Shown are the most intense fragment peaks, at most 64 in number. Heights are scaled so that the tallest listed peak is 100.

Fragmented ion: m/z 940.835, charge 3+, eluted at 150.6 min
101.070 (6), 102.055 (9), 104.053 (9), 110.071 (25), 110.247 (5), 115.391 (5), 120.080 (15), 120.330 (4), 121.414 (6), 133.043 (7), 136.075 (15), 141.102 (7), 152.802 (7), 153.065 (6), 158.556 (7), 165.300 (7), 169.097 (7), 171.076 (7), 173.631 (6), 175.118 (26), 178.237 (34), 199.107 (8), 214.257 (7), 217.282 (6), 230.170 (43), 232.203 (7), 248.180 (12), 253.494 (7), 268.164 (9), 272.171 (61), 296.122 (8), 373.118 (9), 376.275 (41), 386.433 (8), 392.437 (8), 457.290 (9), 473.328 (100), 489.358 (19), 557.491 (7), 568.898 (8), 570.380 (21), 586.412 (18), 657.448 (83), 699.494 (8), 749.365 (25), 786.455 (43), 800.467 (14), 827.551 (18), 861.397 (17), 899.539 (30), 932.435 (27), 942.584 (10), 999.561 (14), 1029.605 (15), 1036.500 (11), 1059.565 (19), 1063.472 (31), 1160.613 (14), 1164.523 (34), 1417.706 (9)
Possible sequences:
1) [TMT6plex]-NLITDIC[Carbamidomethyl]TEQC[Carbamidomethyl]TLSDQLLPK[TMT6plex], 0.99
Modifications: a TMT 6/10/11-plex tag on the N-terminus, carbamidomethylation on C7, carbamidomethylation on C11 and a TMT 6/10/11-plex tag on K20
Intensity explained: 40%
Backbone bonds with an ion: 14 of 19
From protein: Nck-associated protein 1 (NCKAP1, A0ABI7Z1X5)
Protein positions: 618-637
Taxon: Felis catus
Neutral mass: 2819.483 Da
Peak labels:
y1: 376.275
y2: 473.328
y3: 586.412
y4: 699.494
y5: 827.551
y6: 942.584
y7: 1029.605
b2: 457.290
b3: 570.380
b5: 786.455
b6: 899.539
b7: 1059.565
b8: 1160.613
b10: 1417.706
imm(Q): 101.070
imm(E): 102.055
imm(C(cam)): 133.043
intact tag: 230.170

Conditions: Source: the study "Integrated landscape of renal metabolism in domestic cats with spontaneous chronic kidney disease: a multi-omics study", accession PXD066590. The sample was sourced from Felis catus. Experimental condition: material: kidney cortex. Digestion was done with trypsin. Data were collected on Orbitrap Fusion Lumos.